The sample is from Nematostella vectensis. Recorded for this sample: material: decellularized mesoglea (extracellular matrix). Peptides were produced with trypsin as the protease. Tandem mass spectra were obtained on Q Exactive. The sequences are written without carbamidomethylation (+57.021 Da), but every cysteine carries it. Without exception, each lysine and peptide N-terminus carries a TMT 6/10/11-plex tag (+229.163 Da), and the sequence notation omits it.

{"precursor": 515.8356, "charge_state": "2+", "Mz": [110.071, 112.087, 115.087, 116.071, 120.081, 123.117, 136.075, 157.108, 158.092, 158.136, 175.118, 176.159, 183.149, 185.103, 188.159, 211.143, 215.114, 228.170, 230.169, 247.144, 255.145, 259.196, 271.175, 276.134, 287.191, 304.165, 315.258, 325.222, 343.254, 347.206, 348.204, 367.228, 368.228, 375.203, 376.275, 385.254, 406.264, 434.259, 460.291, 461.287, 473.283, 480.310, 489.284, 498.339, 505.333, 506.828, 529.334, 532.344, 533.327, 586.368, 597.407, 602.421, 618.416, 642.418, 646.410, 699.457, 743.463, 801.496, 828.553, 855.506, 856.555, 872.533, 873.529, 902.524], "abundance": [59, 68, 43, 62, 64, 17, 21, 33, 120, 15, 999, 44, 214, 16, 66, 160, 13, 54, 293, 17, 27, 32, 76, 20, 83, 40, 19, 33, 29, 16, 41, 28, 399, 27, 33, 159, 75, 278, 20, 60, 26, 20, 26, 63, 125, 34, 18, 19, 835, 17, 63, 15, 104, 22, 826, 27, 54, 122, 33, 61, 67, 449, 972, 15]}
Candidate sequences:
1) GFVIPIR	0.98
Modified residues: only the fixed ones
Chemical formula: C47[13C]4H84N11[15N]O10
Calculated monoisotopic mass: 1029.6538 Da
Matched intensity: 67%
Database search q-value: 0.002
Residues the ladder does not order: none
Ions assigned: {"y1": 175.12, "b3": 533.33, "b4": 646.41, "y3-NH3": 368.23, "tag ion": 230.17, "b2": 434.26, "int(IP-CO)": 183.15, "int(IP)": 211.14, "y3": 385.25, "a3": 505.33, "y1-NH3": 158.09, "a4": 618.42, "b1": 287.19, "y2-NH3": 271.18, "a2": 406.26, "imm(R-NH3)": 112.09, "b6": 856.56, "imm(F)": 120.08, "y4": 498.34, "y5": 597.41, "b5": 743.46, "precursor-H2O 2+": 506.83, "y1-H2O": 157.11, "a6": 828.55, "a1": 259.20, "int(FV)": 247.14}